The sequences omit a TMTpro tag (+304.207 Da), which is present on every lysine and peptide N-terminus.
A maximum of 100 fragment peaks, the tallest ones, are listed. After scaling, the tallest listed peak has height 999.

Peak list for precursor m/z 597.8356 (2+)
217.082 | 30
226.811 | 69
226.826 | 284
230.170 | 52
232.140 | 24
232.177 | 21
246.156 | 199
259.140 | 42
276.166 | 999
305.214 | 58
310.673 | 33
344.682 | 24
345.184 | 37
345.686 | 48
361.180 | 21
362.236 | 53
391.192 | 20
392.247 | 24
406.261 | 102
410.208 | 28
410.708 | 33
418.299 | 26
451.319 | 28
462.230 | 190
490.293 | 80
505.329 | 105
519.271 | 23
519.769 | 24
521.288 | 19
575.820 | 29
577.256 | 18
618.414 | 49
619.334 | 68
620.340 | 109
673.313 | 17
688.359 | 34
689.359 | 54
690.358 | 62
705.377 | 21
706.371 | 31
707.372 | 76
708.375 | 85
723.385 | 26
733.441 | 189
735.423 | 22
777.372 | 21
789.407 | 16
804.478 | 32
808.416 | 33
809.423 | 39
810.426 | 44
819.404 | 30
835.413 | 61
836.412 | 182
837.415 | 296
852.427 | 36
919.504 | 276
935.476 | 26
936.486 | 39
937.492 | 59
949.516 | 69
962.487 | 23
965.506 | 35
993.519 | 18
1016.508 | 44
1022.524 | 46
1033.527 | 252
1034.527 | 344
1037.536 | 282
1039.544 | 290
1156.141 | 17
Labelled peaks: 276.166 is y2, 391.192 is y3, 462.230 is y4, 577.256 is y5, 789.407 is y7, 406.261 is b1, 505.329 is b2, 618.414 is b3, 733.441 is b4, 804.478 is b5, 919.504 is b6, 259.140 is y2-NH3, 673.313 is y6-NH3, 305.214 is cleaved tag
Matches:
- TVLDADTR, probability 99%
Modified residues: only the fixed ones
Formula: C44[13C]7H88N12[15N]2O18
Share of listed intensity explained: 34%
Cleavages seen: 6 of 7
Protein: Hydroxymethylglutaryl-CoA lyase (mvaB, Q6MHG9)
Protein positions: 21-28
Organism: Bdellovibrio bacteriovorus

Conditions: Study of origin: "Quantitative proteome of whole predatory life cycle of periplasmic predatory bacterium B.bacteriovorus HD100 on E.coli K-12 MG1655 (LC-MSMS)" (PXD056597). The biological source of the sample is Bdellovibrio bacteriovorus HD100. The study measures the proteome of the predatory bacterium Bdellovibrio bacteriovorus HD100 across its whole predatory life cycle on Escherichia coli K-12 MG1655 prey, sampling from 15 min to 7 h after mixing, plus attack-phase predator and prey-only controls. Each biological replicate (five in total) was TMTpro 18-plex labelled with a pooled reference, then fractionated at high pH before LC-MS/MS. Sample conditions: strain: HD100 and K-12 MG1655; material: cell pellet; genotype: wild type; medium: Ca/HEPES buffer. The proteins were cleaved with trypsin. Instrument = Orbitrap Fusion Lumos.